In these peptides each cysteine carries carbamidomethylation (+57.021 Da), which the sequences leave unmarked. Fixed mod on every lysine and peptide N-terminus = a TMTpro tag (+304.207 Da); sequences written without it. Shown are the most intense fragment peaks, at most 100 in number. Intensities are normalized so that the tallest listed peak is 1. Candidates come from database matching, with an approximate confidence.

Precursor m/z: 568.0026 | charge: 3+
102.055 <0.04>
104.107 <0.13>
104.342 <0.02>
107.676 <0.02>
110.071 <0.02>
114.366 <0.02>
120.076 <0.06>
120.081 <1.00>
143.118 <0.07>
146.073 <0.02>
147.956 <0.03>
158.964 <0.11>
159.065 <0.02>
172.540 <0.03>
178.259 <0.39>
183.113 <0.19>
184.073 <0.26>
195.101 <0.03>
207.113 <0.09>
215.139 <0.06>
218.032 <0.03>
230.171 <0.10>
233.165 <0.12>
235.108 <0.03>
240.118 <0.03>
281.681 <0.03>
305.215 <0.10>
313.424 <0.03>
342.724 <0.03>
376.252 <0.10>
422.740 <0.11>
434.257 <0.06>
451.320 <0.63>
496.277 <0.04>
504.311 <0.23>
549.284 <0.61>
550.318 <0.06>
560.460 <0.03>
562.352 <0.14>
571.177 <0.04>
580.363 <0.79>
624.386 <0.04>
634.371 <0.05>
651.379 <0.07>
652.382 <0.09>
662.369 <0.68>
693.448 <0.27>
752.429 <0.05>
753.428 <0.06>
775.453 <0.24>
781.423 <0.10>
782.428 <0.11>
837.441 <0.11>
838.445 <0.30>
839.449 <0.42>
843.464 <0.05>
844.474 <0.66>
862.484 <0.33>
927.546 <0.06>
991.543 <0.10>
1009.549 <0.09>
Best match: EDILSFLEK - confident
Elemental formula: C66[13C]14H130N12[15N]4O23; Calculated monoisotopic mass: 1700.9846 Da; Error: +0.8 ppm; Share of listed intensity explained: 61%; Protein's organism: Mus musculus; Residues the ladder does not order: none
Fragment matches:
imm E 102.055
imm F 120.081
internal-SF-CO 207.113
internal-SF 235.108
y2-H2O 2+ 281.681
whole tag 305.215
b1 434.257
y1 451.320
b2 549.284
y2-H2O 562.352
y2 580.363
a3 634.371
b3 662.369
y3 693.448
b4 775.453
b5-H2O 844.474
b5 862.484
y5 927.546
b6-H2O 991.543
b6 1009.549

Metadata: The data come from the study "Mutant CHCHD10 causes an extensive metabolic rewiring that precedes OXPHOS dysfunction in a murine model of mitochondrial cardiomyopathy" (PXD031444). In terms of species, the sample is from Mus musculus. The sample: material: heart. Protease: trypsin. Mass spectrometer: Orbitrap Fusion Lumos. Fragmentation method: HCD.